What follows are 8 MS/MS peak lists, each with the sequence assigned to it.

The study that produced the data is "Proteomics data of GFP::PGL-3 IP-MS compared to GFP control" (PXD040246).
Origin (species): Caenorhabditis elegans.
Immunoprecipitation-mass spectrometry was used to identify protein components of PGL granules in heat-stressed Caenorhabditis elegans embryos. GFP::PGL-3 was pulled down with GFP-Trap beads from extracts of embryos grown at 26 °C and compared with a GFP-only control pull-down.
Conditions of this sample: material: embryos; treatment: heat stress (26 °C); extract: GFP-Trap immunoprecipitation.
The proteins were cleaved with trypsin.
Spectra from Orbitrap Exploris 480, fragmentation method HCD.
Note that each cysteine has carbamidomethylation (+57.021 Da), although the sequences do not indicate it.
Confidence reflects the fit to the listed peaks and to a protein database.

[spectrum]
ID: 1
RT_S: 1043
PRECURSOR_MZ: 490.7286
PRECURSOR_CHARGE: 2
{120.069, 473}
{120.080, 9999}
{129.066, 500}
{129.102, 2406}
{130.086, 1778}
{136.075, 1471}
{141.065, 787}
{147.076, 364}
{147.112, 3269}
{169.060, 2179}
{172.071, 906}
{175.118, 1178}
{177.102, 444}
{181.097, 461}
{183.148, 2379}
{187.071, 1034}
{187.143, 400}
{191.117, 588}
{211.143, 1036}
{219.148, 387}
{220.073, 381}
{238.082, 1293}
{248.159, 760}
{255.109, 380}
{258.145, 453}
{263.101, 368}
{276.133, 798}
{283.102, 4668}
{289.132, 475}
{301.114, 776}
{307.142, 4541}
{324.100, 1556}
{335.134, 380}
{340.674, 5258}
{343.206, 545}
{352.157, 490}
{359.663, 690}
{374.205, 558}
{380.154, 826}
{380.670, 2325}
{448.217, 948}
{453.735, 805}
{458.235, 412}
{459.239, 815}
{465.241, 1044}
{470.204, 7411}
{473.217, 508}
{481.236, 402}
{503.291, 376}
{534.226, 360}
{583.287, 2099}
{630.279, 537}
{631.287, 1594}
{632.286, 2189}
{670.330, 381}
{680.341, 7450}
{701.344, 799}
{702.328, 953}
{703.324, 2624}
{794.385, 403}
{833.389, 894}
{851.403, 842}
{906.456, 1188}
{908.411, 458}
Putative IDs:
* EGNPIYCK | 0.99
Intensity explained: 56%; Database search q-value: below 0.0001
Peak identities: 129.102 [y1-H2O+], 130.086 [y1-NH3+], 136.075 [imm(Y)], 147.112 [y1+], 169.060 [b2-H2O+], 172.071 [int(GN)], 183.148 [int(PI-CO)], 187.071 [b2+], 211.143 [int(PI)], 283.102 [b3-H2O+], 289.132 [y2-H2O+], 301.114 [b3+], 307.142 [y2+], 324.100 [int(YC)], 340.674 [y5++], 374.205 [int(PIY)], 380.154 [b4-H2O+], 470.204 [y3+], 583.287 [y4+], 680.341 [y5+], 794.385 [y6+], 851.403 [y7+]

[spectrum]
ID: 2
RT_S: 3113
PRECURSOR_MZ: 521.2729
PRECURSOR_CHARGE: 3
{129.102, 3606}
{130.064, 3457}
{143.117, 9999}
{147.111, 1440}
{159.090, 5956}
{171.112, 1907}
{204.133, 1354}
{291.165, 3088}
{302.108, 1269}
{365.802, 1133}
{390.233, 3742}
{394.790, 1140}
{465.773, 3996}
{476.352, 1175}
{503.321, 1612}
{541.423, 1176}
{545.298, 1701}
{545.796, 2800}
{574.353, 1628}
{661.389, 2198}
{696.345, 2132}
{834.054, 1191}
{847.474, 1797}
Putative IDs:
* GLWDKDWSAIVSGK | 0.99
Intensity explained: 73%; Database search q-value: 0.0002; Taxon: Caenorhabditis elegans
Peak identities: 129.102 [y1-H2O+], 143.117 [a2+], 147.111 [y1+], 159.090 [imm(W)], 171.112 [b2+], 204.133 [y2+], 291.165 [y3+], 390.233 [y4+], 503.321 [y5+], 545.796 [y10++], 574.353 [y6+], 661.389 [y7+], 696.345 [y12++], 847.474 [y8+]

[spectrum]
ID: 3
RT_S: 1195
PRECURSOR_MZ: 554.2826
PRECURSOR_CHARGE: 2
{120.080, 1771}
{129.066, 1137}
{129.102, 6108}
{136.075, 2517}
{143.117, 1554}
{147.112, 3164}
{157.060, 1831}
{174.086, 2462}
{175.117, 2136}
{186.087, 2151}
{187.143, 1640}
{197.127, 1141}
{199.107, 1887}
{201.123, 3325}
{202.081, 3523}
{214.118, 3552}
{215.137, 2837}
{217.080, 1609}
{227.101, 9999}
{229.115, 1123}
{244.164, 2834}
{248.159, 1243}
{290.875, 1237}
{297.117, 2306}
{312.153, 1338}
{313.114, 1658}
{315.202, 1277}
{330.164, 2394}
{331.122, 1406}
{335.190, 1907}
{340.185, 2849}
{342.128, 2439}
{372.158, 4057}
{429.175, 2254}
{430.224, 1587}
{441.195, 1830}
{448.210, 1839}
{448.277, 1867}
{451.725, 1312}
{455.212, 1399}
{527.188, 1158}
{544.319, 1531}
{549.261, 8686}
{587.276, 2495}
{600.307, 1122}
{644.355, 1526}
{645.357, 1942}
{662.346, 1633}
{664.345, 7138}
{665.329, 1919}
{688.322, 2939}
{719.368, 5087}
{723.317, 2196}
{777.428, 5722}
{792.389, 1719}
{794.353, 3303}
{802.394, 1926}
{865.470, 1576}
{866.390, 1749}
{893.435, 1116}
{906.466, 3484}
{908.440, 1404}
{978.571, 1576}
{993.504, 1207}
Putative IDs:
* NSEISEISTK | 0.99
Intensity explained: 28%; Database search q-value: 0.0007; Taxon: Caenorhabditis elegans
Peak identities: 129.102 [y1-H2O+], 147.112 [y1+], 174.086 [a2+], 202.081 [b2+], 248.159 [y2+], 312.153 [int(SEI-H2O)], 313.114 [b3-H2O+], 330.164 [int(SEI)], 331.122 [b3+], 335.190 [y3+], 448.277 [y4+], 664.345 [y6+], 777.428 [y7+], 906.466 [y8+], 993.504 [y9+]

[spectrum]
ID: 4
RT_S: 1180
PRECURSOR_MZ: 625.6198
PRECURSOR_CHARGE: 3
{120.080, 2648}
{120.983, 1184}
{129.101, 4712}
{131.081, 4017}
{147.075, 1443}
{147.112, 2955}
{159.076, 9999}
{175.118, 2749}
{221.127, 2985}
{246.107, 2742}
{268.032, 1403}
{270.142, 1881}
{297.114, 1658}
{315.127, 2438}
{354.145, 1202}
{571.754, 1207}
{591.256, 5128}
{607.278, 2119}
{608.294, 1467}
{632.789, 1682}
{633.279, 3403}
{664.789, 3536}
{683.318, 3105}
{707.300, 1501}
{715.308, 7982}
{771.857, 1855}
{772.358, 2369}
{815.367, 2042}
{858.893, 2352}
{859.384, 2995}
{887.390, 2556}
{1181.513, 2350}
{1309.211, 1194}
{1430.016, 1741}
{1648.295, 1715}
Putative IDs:
* TGSSLTFSAM(ox)DKEENNK | 0.99
Intensity explained: 74%; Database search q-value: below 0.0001; Taxon: Caenorhabditis elegans
Peak identities: 120.080 [imm(F)], 129.101 [y1-H2O+], 131.081 [y2++], 147.112 [y1+], 159.076 [b2+], 246.107 [b3+], 315.127 [b4-H2O+], 591.256 [y10++], 632.789 [y11-CH4SO++], 633.279 [y5+], 664.789 [y11++], 683.318 [y12-CH4SO++], 715.308 [y12++], 771.857 [y13++], 772.358 [y13++ iso1], 815.367 [y14++], 858.893 [y15++], 859.384 [y7-NH3+], 887.390 [y16++], 1181.513 [y10+]

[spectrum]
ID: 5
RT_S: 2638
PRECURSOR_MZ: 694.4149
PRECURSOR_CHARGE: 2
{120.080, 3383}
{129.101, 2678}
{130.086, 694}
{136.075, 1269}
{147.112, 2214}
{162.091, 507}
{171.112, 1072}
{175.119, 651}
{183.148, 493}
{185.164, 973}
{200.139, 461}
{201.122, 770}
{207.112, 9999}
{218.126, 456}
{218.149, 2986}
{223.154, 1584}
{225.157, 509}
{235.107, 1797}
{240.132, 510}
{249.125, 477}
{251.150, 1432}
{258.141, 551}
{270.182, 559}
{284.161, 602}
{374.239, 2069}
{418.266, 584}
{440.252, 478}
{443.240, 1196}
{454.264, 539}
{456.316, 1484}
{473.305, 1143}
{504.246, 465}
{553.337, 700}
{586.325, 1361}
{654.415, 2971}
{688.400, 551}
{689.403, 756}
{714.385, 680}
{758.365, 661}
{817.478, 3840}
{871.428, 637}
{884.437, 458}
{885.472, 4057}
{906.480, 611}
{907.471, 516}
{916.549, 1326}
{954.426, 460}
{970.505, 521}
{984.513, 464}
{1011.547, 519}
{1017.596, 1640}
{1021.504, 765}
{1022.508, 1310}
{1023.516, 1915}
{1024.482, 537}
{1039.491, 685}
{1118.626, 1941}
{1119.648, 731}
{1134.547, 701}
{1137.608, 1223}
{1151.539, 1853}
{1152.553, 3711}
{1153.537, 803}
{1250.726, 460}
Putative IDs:
* IGVTTVYPTPVIK | 0.99
Intensity explained: 27%; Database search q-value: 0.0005; Taxon: Caenorhabditis elegans
Peak identities: 129.101 [y1-H2O+], 130.086 [y1-NH3+], 136.075 [imm(Y)], 147.112 [y1+], 171.112 [b2+], 240.132 [int(GVT-H2O)], 258.141 [int(GVT)], 270.182 [b3+], 454.264 [b5-H2O+], 456.316 [y4+], 553.337 [b6-H2O+], 654.415 [y6+], 817.478 [y7+], 916.549 [y8+], 1011.547 [b10-H2O+], 1017.596 [y9+]

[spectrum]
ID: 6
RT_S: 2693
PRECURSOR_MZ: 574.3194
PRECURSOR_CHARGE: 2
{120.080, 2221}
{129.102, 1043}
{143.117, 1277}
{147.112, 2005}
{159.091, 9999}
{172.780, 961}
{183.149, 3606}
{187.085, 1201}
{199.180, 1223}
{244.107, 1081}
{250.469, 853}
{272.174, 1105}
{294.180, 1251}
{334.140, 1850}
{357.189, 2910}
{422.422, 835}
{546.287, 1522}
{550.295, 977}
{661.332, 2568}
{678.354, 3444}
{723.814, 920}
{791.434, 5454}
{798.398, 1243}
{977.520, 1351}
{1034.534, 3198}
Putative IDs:
* LGWLQQQFK | 0.99
Intensity explained: 72%; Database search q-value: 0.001; Taxon: Caenorhabditis elegans
Peak identities: 120.080 [imm(F)], 129.102 [y1-H2O+], 143.117 [a2+], 147.112 [y1+], 159.091 [imm(W)], 244.107 [int(GW)], 294.180 [y2+], 357.189 [b3+], 550.295 [y4+], 661.332 [y5-NH3+], 678.354 [y5+], 791.434 [y6+], 977.520 [y7+], 1034.534 [y8+]

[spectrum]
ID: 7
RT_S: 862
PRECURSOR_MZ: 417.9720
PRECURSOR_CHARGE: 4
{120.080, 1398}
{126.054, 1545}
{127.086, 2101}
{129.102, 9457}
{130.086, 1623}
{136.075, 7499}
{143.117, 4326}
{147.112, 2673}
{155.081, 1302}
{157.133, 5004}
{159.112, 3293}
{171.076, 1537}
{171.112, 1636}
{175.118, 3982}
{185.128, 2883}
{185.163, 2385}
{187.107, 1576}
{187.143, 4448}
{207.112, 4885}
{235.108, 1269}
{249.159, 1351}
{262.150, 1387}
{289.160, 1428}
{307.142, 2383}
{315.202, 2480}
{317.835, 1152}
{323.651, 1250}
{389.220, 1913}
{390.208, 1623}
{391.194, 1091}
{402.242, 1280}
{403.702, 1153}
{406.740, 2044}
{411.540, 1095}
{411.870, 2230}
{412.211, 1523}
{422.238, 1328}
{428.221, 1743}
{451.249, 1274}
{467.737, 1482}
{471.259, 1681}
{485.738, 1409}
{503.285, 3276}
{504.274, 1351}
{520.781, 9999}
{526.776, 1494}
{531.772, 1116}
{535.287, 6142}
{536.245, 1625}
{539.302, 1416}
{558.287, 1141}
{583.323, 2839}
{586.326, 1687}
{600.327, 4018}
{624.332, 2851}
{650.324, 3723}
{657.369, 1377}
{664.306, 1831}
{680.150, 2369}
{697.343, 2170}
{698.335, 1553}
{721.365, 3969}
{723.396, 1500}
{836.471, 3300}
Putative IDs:
* ESTSVSNKPTVHINR | 0.90
Intensity explained: 14%; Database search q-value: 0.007; Taxon: Caenorhabditis elegans
Peak identities: 175.118 [y1+], 289.160 [y2+], 389.220 [y10+++], 402.242 [y3+], 422.238 [y11+++], 451.249 [y12+++], 539.302 [y4+], 583.323 [y10++], 624.332 [y11-NH3++], 836.471 [y7+]

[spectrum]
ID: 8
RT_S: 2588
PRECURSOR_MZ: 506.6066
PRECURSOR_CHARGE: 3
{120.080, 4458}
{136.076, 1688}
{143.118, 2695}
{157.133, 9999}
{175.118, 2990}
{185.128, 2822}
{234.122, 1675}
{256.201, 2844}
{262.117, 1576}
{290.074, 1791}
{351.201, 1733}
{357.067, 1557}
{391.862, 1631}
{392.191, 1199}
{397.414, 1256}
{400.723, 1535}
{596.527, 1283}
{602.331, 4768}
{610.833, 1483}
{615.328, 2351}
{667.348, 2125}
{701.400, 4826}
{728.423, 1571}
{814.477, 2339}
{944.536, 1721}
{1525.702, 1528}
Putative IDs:
* AINFEEIVGGANKR | 0.90
Intensity explained: 60%; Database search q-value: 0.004; Taxon: Caenorhabditis elegans
Peak identities: 120.080 [imm(F)], 157.133 [a2+], 175.118 [y1+], 185.128 [b2+], 234.122 [int(NF-CO)], 262.117 [int(NF)], 351.201 [y7++], 602.331 [y6+], 667.348 [y12++], 701.400 [y7+], 814.477 [y8+]